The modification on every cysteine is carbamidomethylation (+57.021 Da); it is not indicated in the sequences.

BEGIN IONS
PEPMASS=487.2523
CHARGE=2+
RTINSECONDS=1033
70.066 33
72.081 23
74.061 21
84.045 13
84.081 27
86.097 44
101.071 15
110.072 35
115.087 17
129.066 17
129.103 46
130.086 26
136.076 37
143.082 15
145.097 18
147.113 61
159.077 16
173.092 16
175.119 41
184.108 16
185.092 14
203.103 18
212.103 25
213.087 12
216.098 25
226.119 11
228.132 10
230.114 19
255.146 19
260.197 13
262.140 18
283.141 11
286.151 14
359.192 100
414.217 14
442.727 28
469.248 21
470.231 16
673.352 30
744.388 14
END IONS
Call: AGTATNVPDK (99%)
PTMs: none
Chemical formula: C40H68N12O16
Error: +2.5 ppm
Intensity explained: 65%
From protein: Sideroflexin-5 (sfxn-5, Q5FC79)
Residues whose order the peaks leave open: A1-G2, T5-V7
Interpreted peaks: imm(P) = 70.07 | imm(V) = 72.08 | imm(T) = 74.06 | imm(K-NH3) = 84.08 | a2 = 101.07 | b2 = 129.07 | y1-H2O = 129.10 | y1-NH3 = 130.09 | int(TA-CO) = 145.10 | y1 = 147.11 | int(GT) = 159.08 | int(TA) = 173.09 | int(PD-CO) = 185.09 | b3-H2O = 212.10 | int(PD) = 213.09 | int(TN) = 216.10 | b3 = 230.11 | y2 = 262.14 | b4-H2O = 283.14 | y3 = 359.19 | y8-H2O²⁺ = 414.22 | y9-H2O²⁺ = 442.73 | y6 = 673.35 | y7 = 744.39

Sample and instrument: Organisms in this study: Caenorhabditis elegans and Homo sapiens. The study examines how metazoan cells clear proteins made by stop codon readthrough into the 3′UTR, involving the BAG6 chaperone complex and the ribosome collision sensor GCN1. Proteomics covers affinity pull-downs (GFP-Trap interactome and mRNA pull-down of a YFP reporter) from C. elegans and samples from human HEK293 cells. Enzyme used for proteolysis: trypsin. Mass spectrometer Q Exactive HF, fragmentation HCD.